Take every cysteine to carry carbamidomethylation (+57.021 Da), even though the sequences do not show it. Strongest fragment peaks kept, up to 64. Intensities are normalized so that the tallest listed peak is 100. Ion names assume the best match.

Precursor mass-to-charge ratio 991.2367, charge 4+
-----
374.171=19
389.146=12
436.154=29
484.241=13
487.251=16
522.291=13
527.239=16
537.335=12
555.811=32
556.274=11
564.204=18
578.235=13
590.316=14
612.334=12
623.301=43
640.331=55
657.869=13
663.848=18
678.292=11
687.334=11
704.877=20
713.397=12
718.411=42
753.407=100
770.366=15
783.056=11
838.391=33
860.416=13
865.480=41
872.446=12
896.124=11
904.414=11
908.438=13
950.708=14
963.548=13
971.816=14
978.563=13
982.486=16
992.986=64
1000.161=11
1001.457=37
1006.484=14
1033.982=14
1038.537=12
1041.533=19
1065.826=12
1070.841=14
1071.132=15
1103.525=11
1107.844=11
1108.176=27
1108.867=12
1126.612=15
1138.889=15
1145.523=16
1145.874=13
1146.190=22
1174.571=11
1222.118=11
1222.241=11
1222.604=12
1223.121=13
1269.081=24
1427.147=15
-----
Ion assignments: y5 = 623.301 | y7 +TN = 838.391 | y8 +Y = 1001.457 | y21++ = 1269.081 | y23+++ +SV = 908.438 | b5 = 527.239 | b6 +I = 640.331 | b7 +I = 753.407 | b9 +PL = 963.548 | y19-NH3++ = 1145.523 | b22-NH3++ = 1222.118 | a6 = 612.334 | internal-IME = 374.171 | internal-MEQ = 389.146 | internal-PLFE = 487.251
Top candidate: NPTVDIIPLFESVDDLQNAHQIMEQLYTNPEYSK (90%)
Error: +2.2 ppm; Matched intensity: 34%; Bond coverage: 9 of 33; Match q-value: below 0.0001; Observed mass: 3960.918 Da; Residues the ladder does not order: N1-D5, P8-L9, F10-E11, S12-V13, D14-L26, T28-N29, P30-K34

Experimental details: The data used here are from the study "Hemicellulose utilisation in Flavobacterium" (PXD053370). Source species: Flavobacterium sp. F52. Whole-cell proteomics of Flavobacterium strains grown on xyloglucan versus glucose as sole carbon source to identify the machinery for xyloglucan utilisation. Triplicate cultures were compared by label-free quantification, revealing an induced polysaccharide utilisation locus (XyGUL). Conditions of this sample: strain: DSM2064 (UW101); material: whole cells; medium: minimal A medium with xyloglucan. The protease used was trypsin. Measured on Orbitrap Fusion.